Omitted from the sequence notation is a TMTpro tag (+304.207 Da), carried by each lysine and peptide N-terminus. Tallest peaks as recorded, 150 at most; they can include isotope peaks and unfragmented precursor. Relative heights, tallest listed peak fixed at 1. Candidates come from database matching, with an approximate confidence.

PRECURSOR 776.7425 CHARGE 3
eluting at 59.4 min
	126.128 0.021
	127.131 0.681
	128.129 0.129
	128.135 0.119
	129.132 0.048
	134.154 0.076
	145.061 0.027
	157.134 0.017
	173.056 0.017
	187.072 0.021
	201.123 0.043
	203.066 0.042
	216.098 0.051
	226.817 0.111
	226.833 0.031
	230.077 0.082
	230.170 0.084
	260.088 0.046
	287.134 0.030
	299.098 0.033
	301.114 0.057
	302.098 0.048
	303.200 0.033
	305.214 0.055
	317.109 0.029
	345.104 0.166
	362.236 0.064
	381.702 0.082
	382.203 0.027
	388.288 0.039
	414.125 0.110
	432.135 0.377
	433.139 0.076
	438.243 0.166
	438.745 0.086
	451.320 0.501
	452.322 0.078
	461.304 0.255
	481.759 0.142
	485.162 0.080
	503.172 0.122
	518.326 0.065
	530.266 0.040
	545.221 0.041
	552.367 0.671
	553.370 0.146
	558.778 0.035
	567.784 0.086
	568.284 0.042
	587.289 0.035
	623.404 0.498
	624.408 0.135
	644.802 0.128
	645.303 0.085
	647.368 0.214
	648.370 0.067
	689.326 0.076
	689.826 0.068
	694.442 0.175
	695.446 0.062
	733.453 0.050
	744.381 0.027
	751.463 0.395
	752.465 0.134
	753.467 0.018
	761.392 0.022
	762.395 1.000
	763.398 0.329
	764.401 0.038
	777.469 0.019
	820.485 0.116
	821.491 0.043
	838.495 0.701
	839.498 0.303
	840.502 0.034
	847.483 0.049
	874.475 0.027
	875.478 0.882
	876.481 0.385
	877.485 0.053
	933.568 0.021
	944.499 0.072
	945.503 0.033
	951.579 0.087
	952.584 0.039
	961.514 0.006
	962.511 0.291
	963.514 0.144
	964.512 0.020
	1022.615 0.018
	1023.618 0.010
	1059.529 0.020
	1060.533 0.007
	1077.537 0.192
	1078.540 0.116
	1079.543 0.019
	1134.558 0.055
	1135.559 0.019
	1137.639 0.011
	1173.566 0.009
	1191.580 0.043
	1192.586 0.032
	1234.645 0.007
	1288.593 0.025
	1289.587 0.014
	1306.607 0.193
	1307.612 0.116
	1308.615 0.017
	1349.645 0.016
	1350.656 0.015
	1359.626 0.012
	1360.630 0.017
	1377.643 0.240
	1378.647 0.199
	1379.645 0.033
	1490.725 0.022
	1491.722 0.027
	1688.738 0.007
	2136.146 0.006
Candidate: GVGEDISDGGN[Deamidated]AISGAATK
Probability correct: 99%
Mods: deamidation on N11 | Calculated monoisotopic mass: 2327.2102 Da | Backbone bonds with an ion: 18 of 18 | Observed mass: 2327.206 Da | Order taken from the database: none
Fragment assignments:
b5: 762.395
b6: 875.478
y6: 838.495
reporter ion: 127.131
y2: 552.367
y1: 451.320
y3: 623.404
y5: 751.463
b6+i: 876.481
b5+i: 763.398
y6+i: 839.498
b7: 962.511
b2: 461.304
b12: 1377.643
b4: 647.368
b12+i: 1378.647
b11: 1306.607
b8: 1077.537
y4: 694.442
DGGN[Deamidated] internal: 345.104
y2+i: 553.370
b7+i: 963.514
y3+i: 624.408
y5+i: 752.465
reporter ion: 128.129
reporter ion: 128.135
y6-H2O: 820.485
b8+i: 1078.540
b11+i: 1307.612
y7: 951.579
DGG internal: 230.077
y1+i: 452.322
reporter ion: 134.154
b7-H2O: 944.499
b4+i: 648.370
b3: 518.326
b1: 362.236
y4+i: 695.446
GGN[Deamidated]A internal: 301.114
tag ion: 305.214
b9: 1134.558
b6+2i: 877.485
SGA internal: 216.098
y5-H2O: 733.453
a6: 847.483
GED internal: 302.098
reporter ion: 129.132
SDG internal: 260.088
y6-H2O+i: 821.491
IS internal: 201.123
b10: 1191.580
SD internal: 203.066
y7+i: 952.584
b5+2i: 764.401
y6+2i: 840.502
b7-H2O+i: 945.503
b12+2i: 1379.645
y3-H2O(2+): 303.200
b10+i: 1192.586
SGAA internal: 287.134
SDGG internal: 317.109
SG internal: 145.061
b5-H2O: 744.381
b13+i: 1491.722
b11-H2O: 1288.593
b13: 1490.725
y7-H2O: 933.568
GE internal: 187.072
reporter ion: 126.128
b7+2i: 964.512
b8-H2O: 1059.529
b9+i: 1135.559
b8+2i: 1079.543
y5+2i: 753.467
y8: 1022.615
b11+2i: 1308.615
DG internal: 173.056
b12-H2O+i: 1360.630
a12: 1349.645
a12+i: 1350.656
b11-H2O+i: 1289.587
b12-H2O: 1359.626
y9: 1137.639
y8+i: 1023.618
b10-H2O: 1173.566
b8-H2O+i: 1060.533

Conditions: Proteins were digested with trypsin. MS used: Orbitrap Fusion Lumos.